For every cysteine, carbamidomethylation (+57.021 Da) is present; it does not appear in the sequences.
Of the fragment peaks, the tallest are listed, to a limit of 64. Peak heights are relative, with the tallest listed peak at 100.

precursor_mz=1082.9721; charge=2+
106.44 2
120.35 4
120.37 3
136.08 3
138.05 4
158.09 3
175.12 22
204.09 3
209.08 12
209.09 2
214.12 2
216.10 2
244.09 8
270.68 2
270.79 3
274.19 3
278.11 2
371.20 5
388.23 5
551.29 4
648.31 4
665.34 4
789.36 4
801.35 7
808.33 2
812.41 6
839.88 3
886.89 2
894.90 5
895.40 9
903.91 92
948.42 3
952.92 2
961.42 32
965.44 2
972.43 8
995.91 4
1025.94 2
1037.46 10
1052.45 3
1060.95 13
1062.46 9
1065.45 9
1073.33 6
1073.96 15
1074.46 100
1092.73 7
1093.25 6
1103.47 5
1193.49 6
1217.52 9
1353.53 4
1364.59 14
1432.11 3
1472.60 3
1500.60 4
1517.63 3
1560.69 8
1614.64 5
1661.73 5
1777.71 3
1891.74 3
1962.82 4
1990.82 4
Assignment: NEDQTGRFNMCFNYNVR
Confidence: 99%
Elemental formula: C90H133N29O30S2
Mass error: +3.8 ppm
Taxon: Homo sapiens
Residues whose order the peaks leave open: G6-R7
Annotated peaks:
- 136.08: imm. Y
- 158.09: y1-NH3
- 175.12: y1
- 214.12: internal-NV
- 216.10: a2
- 244.09: b2
- 274.19: y2
- 278.11: internal-NY
- 371.20: y3-NH3
- 388.23: y3
- 551.29: y4
- 648.31: y5-NH3
- 665.34: y5
- 789.36: y12^2
- 801.35: b7
- 812.41: y6
- 839.88: y13^2
- 894.90: y14-H2O^2
- 895.40: y14-NH3^2
- 903.91: y14^2
- 948.42: b8
- 952.92: y15-NH3^2
- 961.42: y15^2
- 972.43: y7
- 995.91: b16^2
- 1025.94: y16^2
- 1062.46: b9
- 1073.96: parent-H2O^2
- 1074.46: parent-NH3^2
- 1103.47: y8
- 1193.49: b10
- 1217.52: y9
- 1353.53: b11
- 1364.59: y10
- 1472.60: a12
- 1500.60: b12
- 1560.69: y12-NH3
- 1614.64: b13
- 1661.73: y13-NH3
- 1777.71: b14
- 1891.74: b15
- 1962.82: a16
- 1990.82: b16

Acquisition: Derived from Homo sapiens. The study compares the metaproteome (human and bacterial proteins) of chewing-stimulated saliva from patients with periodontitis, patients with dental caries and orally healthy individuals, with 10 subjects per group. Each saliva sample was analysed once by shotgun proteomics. The sample: material: stimulated saliva; extract: LysC and trypsin digest; method: nano-LC C18 reversed phase, Q Exactive HF, top12 DDA HCD. The enzyme used for digestion was trypsin. Note that fragmentation was by HCD.